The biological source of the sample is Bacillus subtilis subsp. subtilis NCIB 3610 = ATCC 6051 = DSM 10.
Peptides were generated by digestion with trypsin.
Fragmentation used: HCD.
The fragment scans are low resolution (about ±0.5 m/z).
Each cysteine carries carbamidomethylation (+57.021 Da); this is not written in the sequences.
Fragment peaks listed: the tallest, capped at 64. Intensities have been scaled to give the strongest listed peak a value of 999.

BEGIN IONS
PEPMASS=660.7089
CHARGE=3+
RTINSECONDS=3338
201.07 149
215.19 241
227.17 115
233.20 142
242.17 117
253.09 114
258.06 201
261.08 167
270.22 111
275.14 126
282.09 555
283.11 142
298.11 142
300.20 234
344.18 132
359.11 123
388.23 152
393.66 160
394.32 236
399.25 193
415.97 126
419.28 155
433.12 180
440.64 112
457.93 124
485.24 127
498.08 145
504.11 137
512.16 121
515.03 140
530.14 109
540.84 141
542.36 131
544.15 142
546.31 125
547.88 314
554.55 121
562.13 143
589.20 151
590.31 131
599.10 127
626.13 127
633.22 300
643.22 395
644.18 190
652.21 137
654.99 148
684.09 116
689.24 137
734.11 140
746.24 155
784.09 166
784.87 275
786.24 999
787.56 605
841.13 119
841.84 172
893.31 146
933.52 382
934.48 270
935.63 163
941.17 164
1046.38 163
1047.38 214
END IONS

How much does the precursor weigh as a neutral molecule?
1979.105 Da = 3 × (m/z − 1.00728).

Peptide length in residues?
18 residues.

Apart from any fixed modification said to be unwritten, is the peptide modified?
No.

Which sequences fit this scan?
VSLITTDGFLFPTAELKK, probability 99%

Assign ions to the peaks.
275.14 = y2 | 282.09 = b3-18 | 300.20 = b3 | 388.23 = y3 | 626.13 = y11^2+ | 654.99 = parent-18^3+ | 689.24 = y6 | 734.11 = y13^2+ | 786.24 = y7 | 787.56 = b8 | 841.13 = y15^2+ | 933.52 = y8 | 941.17 = y17^2+

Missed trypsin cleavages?
Cleavage did not occur after K17; the total is 1.

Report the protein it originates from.
Pantothenate kinase (coaA, P54556), residues 122 to 139.

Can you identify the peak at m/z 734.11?
Peak m/z 734.11 -> y13^2+: the last 13 residues (TDGFLFPTAELKK), charge 2+.

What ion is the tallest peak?
The ion at m/z 786.24 is y7, corresponding to the last 7 residues (PTAELKK), charge 1+.